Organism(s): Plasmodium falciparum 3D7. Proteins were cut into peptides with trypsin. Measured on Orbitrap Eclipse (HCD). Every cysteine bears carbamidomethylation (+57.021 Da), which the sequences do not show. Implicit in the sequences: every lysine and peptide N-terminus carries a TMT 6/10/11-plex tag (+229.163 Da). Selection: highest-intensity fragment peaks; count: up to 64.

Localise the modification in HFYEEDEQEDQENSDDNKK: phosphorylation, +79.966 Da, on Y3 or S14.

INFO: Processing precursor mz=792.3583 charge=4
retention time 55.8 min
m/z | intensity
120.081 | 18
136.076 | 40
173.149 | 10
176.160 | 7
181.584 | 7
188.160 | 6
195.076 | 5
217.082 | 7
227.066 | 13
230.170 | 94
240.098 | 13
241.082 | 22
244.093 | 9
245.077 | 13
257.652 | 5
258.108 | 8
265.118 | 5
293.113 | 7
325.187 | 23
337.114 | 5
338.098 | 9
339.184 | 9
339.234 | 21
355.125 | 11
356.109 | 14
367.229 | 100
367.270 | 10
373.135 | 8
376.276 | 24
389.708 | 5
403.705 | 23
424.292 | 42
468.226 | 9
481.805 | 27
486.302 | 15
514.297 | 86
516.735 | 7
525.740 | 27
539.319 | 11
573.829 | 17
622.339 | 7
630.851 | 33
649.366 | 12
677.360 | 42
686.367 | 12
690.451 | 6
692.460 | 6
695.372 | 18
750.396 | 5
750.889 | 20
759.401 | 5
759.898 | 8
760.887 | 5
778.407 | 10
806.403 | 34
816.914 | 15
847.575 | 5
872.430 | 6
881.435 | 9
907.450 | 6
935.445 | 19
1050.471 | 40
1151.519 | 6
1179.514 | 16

Agreement with b3 at 677.360, b4 at 806.403 and b6 at 1050.471 is found for S14 but not for Y3. The site is S14, and the peptide is written HFYEEDEQEDQENS[Phospho]DDNKK.

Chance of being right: 0.99
Explained peaks: 120.08 (immonium F), 136.08 (immonium Y), 217.08 (ED-CO internal), 227.07 (ED-H2O internal), 230.17 (intact tag), 240.10 (EQ-H2O internal), 244.09 (DQ internal), 245.08 (ED internal), 257.65 (b2 2+), 258.11 (EQ internal), 265.12 (YE-CO internal), 293.11 (YE internal), 339.18 (b3 2+), 339.23 (a1), 355.13 (DEQ-H2O internal), 367.23 (b1), 367.27 (y2 2+), 373.14 (DEQ internal), 376.28 (y1), 403.71 (b4 2+), 424.29 (y3 2+), 468.23 (b5 2+), 481.81 (y4 2+), 486.30 (a2), 514.30 (b2), 516.74 (b6-H2O 2+), 525.74 (b6 2+), 539.32 (y5 2+), 573.83 (y6-H3PO4 2+), 630.85 (y7-H3PO4 2+), 649.37 (a3), 677.36 (b3), 695.37 (y8-H3PO4 2+), 759.40 (y9-H3PO4 2+), 759.90 (y9-H3PO4 2+ 13C), 778.41 (a4), 806.40 (b4), 816.91 (y10-H3PO4 2+), 847.58 (y3), 881.44 (y11-H3PO4 2+), 907.45 (a5), 935.45 (b5), 1050.47 (b6), 1151.52 (a7), 1179.51 (b7)